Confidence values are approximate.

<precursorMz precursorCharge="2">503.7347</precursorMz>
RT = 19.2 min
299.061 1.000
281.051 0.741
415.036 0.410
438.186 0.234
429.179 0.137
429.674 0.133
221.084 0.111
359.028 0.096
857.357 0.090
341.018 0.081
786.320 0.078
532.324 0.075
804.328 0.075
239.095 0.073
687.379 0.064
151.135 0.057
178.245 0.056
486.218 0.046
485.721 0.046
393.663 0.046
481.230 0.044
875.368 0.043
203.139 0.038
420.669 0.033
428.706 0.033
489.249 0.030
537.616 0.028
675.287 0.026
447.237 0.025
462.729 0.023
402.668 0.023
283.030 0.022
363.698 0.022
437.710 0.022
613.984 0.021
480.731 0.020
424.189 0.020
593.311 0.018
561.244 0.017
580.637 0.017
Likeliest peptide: ERM[+15.9949]AGNEAL
Confidence: 0.99
Elemental formula: C39H67N13O16S
Theoretical neutral mass: 1005.4549 Da
Precursor mass error: -0.1 ppm
Bonds covered: 4 of 8
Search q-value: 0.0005
Source protein: Proline and serine-rich protein 2 (PROSER2, Q86WR7)
Species: Homo sapiens
Neutral mass: 1005.455 Da
Peak labels: [(203.139, "y_2"), (393.663, "b_7-H2O(2+)"), (402.668, "b_7(2+)"), (429.179, "b_8-H2O(2+)"), (429.674, "b_8-NH3(2+)"), (438.186, "b_8(2+)"), (561.244, "b_5"), (675.287, "b_6"), (786.320, "b_7-H2O"), (804.328, "b_7"), (857.357, "b_8-H2O"), (875.368, "b_8")]

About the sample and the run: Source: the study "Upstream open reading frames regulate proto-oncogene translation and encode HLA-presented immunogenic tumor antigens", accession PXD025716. Material from Homo sapiens was analysed. Recorded for this sample: material: CD34-enriched hematopoietic progenitor cells from mobilized blood; clinical group: benign (no hematological malignancy); extract: HLA class I peptides (W6/32 immunoaffinity); method: nano-LC-MS/MS, Orbitrap Fusion Lumos, CID, positive. No enzymatic digestion preceded the measurement of these peptides. Dissociation method: CID.